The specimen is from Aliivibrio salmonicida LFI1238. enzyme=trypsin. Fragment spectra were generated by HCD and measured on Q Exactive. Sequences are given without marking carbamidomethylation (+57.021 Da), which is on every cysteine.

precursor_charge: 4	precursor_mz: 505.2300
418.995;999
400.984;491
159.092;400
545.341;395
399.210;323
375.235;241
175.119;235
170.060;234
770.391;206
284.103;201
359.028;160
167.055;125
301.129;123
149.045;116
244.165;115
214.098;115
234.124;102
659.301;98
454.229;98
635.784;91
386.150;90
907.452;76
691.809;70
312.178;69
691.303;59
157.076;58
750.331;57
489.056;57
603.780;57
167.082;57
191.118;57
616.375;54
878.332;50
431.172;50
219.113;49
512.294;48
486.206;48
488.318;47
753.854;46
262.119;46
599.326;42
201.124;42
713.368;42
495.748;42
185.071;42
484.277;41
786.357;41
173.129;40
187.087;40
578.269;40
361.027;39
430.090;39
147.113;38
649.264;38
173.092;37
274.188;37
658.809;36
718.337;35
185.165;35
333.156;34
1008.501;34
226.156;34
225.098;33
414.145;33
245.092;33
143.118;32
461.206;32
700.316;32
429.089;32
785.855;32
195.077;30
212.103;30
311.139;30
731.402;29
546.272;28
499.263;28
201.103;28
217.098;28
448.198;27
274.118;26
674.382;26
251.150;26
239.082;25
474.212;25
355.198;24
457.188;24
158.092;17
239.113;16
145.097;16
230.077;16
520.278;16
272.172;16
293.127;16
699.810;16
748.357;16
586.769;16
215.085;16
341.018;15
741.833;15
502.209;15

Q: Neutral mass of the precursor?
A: Multiplying (m/z − 1.00728) by 4 gives a neutral mass of 2016.891 Da.

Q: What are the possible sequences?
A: {"WNFATQDM(+15.99)THGNSLSHR": "confident, 99%"}

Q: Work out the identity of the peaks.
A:
159.09	immonium W
399.21	y3
175.12	y1
770.39	y7
284.10	b2-17
301.13	b2
454.23	y8(2+)
635.78	y11(2+)
386.15	int. M(+15.99)TH
907.45	y8
691.81	y12-17(2+) M+1
312.18	y2
691.30	y12-17(2+)
750.33	y13(2+)
603.78	y11-64(2+)
431.17	b3-17
512.29	y4
753.85	y14-64(2+)
599.33	y5
713.37	y6
495.75	y9-18(2+)
786.36	y14(2+) M+1
578.27	y10(2+)
718.34	y13-64(2+)
333.16	int. NFA
1008.50	y9
785.86	y14(2+)
546.27	y10-64(2+)
448.20	b3
158.09	y1-17
699.81	y12(2+)
502.21	b4-17

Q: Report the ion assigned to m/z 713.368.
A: The peak at m/z 713.368 is y6: the last 6 residues (NSLSHR), charge 1+.

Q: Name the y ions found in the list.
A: y1, y2, y3, y4, y5, y6, y7, y8, y9, y10, y11, y12, y13 and y14.